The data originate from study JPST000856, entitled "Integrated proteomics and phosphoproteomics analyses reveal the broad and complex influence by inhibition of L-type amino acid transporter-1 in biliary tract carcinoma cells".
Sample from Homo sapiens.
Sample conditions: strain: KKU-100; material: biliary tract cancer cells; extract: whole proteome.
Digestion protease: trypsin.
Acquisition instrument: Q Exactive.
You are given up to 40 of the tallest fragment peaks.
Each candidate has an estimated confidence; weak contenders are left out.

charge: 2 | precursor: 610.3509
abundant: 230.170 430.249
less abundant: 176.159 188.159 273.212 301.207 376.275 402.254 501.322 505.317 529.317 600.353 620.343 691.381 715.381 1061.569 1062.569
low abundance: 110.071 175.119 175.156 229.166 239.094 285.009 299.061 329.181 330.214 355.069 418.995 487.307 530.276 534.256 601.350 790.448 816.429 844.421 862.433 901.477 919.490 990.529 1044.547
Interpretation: [+229.1629]-AEVADEK[+229.1629] 99%
Formula: C47[13C]8H92N10[15N]2O18 | Theoretical neutral mass: 1218.6862 Da | Precursor error: +0.9 ppm | Share of listed intensity explained: 73% | Bond coverage: 6 of 6 | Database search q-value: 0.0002 | Precursor neutral mass: 1218.687 Da | Order not shown by the fragments: none
Matched peaks: {"whole tag": 230.170, "a1": 273.212, "b1": 301.207, "y1": 376.275, "a2": 402.254, "b2": 430.249, "y2-H2O": 487.307, "a3": 501.322, "y2": 505.317, "b3": 529.317, "b4": 600.353, "precursor-H2O^2+": 601.350, "y3": 620.343, "y4": 691.381, "b5": 715.381, "y5": 790.448, "a6": 816.429, "b6": 844.421, "y6-H2O": 901.477, "y6": 919.490}